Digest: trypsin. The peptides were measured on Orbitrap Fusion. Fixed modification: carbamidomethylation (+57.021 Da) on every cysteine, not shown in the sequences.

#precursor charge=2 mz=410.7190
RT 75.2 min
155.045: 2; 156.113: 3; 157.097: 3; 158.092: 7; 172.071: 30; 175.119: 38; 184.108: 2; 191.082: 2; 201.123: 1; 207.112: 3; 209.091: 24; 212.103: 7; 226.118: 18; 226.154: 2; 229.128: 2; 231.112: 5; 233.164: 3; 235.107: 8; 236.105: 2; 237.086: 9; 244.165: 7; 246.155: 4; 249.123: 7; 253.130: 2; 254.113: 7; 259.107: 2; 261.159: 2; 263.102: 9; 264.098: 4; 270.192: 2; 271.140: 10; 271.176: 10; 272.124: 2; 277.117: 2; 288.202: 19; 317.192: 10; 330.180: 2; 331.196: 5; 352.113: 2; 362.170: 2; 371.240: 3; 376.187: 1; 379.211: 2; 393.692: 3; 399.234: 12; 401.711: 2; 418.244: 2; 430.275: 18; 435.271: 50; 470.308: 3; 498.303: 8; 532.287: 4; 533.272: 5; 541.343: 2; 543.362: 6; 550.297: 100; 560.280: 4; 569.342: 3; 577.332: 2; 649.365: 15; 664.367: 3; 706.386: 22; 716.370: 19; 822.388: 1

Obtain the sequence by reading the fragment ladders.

The precursor ion at m/z 410.7190 carries charge 2+, so its neutral mass is 819.423 Da.

y ladder, read from the C-terminal end, beginning with water plus a proton (19.018):
y1 175.119: +156.101 = R
y2 288.202: +113.083 = L/I
y3 435.271: +147.069 = F
y4 550.297: +115.026 = D
y5 649.365: +99.068 = V
y6 706.386: +57.021 = G
Step from the final y ion to the whole peptide (MH+): 114.04 = N

b ladder from the N-terminus, baseline proton = 1.007:
b2 172.071: +171.064 = a gap consistent with G + N
b3 271.140: +99.069 = V

Matched to NGVDFLR, 819.424 Da calc. The steps do not tell L from I, so the letters chosen there are not shown by the ladders.

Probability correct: 0.99
What each peak is:
  175.119 y1
  288.202 y2
  435.271 y3
  550.297 y4
  649.365 y5
  706.386 y6
  172.071 b2
  271.140 b3
  158.092 y1-NH3
  271.176 y2-NH3
  418.244 y3-NH3
  532.287 y4-H2O
  533.272 y4-NH3
  155.045 b2-NH3
  253.130 b3-H2O
  254.113 b3-NH3
  401.711 parent-H2O²⁺
  157.097 int(GV)
  233.164 int(FL-CO)
  235.107 int(DF-CO)
  261.159 int(FL)
  263.102 int(DF)
  272.124 int(GVD)
  362.170 int(VDF)
  376.187 int(DFL)
Further peaks fit a co-eluting peptide: RIEVASFVSPK/3 at m/z 411.57, with y2 244.165, b2 270.192, y3 331.196, b3 399.234, b4 498.303, b5 569.342, y5 577.332, y6 664.367